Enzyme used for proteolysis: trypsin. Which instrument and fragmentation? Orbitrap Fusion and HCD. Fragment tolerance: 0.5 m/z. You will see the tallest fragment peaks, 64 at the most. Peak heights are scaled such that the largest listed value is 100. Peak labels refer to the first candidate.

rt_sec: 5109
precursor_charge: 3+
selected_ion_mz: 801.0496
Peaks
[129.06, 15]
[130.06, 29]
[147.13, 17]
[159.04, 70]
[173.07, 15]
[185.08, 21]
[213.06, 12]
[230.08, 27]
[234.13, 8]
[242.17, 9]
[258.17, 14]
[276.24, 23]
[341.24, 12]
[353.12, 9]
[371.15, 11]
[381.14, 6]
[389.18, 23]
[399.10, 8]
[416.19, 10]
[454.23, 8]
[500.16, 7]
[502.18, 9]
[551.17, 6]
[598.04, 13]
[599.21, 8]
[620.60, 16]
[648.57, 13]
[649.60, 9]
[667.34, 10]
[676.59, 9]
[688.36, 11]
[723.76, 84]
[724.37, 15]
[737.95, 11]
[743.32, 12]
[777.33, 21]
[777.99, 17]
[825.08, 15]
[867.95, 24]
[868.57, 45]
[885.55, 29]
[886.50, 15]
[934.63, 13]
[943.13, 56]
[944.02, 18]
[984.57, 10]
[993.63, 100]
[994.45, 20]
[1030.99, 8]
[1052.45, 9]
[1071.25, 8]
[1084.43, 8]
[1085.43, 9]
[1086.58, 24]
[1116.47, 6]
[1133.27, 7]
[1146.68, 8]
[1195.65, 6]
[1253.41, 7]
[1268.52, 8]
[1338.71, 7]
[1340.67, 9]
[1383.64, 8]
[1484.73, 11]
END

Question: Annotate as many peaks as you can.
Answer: y1-18 129.06 | y1-17 130.06 | y1 147.13 | imm W 159.04 | b2-17 213.06 | b2 230.08 | y2-18 258.17 | y2 276.24 | y3-18 371.15 | y3 389.18 | b3-17 399.10 | b3 416.19 | b4-17 500.16 | y4 502.18 | y11^2 667.34 | y6 688.36 | y13^2 777.33 | y15^2 885.55 | y16^2 943.13 | y17-18^2 984.57 | y17^2 993.63 | y18^2 1086.58

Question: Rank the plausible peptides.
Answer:
1. DNWTDSEGYYRVNIGEILEK (prob. 99%)

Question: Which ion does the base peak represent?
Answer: It is y17^2 at m/z 993.63: the last 17 residues (TDSEGYYRVNIGEILEK), charge 2+.